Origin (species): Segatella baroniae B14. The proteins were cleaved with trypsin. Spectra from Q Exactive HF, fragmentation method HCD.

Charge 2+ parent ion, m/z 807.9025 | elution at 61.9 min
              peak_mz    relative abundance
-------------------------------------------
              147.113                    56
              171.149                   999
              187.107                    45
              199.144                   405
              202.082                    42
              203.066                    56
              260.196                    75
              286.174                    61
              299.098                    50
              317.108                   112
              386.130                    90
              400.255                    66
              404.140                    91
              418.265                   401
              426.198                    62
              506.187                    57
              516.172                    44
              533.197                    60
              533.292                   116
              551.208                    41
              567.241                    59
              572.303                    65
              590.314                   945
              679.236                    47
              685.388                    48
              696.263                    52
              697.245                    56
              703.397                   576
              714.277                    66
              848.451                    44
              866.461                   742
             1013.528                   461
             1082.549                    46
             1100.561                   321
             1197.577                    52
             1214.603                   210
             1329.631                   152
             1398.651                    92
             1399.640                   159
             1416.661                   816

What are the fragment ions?
147.113 = y1; 260.196 = y2; 418.265 = y4; 533.292 = y5; 590.314 = y6; 703.397 = y7; 866.461 = y8; 1013.528 = y9; 1100.561 = y10; 1214.603 = y11; 1329.631 = y12; 1416.661 = y13; 199.144 = b2; 286.174 = b3; 400.255 = y4-H2O; 572.303 = y6-H2O; 685.388 = y7-H2O; 848.451 = y8-H2O; 1082.549 = y10-H2O; 1197.577 = y11-NH3; 1398.651 = y13-H2O; 1399.640 = y13-NH3; 171.149 = a2; 187.107 = int(VS); 202.082 = int(NS); 203.066 = int(SD); 299.098 = int(SDN-H2O); 317.108 = int(SDN); 404.140 = int(SDNS)

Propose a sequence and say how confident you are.
- VVSDNSFYIGDGTLK (0.99)

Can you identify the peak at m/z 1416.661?
m/z 1416.661 is due to y13, that is, the last 13 residues (SDNSFYIGDGTLK), charge 1+.